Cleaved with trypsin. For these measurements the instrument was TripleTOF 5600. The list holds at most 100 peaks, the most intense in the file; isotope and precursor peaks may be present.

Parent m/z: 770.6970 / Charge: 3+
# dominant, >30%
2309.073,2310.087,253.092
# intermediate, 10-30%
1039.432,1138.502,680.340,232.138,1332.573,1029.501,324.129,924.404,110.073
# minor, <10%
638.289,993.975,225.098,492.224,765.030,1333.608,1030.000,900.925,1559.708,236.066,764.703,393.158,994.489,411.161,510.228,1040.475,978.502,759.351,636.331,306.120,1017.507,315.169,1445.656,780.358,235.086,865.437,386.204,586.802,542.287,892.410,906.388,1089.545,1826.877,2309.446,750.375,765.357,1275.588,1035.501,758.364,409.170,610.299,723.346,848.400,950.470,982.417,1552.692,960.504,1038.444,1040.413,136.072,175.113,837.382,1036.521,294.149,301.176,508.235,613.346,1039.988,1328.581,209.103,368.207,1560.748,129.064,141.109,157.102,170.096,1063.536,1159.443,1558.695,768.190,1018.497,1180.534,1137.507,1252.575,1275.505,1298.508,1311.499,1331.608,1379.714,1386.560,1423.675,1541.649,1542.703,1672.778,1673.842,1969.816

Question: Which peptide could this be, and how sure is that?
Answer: DHASVQINIGHVDEN[Deamidated]GLYDGR (almost certain, 99%)

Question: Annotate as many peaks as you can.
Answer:
immonium H 110.073
internal-HA 209.103
a2 225.098
y2 232.138
b2-H2O 235.086
b2 253.092
b3-H2O 306.120
internal-SVQ 315.169
b3 324.129
internal-ASVQ 386.204
b4-H2O 393.158
b4 411.161
b5-H2O 492.224
b5 510.228
b11++ 586.802
b12++ 636.331
b6 638.289
y6 680.340
y13++ 723.346
b14++ 758.364
parent-H2O+++ 764.703
y14++ 780.358
b8-NH3 848.400
b17-NH3++ 892.410
b17++ 900.925
y8-H2O 906.388
y8 924.404
y17++ 950.470
b9-H2O 960.504
b9 978.502
y18++ 993.975
b10-H2O 1017.507
b10-NH3 1018.497
y19++ 1029.501
y19++ M+1 1030.000
b10 1035.501
y9 1039.432
b19++ 1039.988
y10 1138.502
y12 1332.573
y13 1445.656
y14-NH3 1542.703
y14 1559.708
y15 1672.778
parent 2310.087

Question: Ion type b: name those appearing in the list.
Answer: b2, b3, b4, b5, b6, b9, b10, b11, b12, b14, b17 and b19.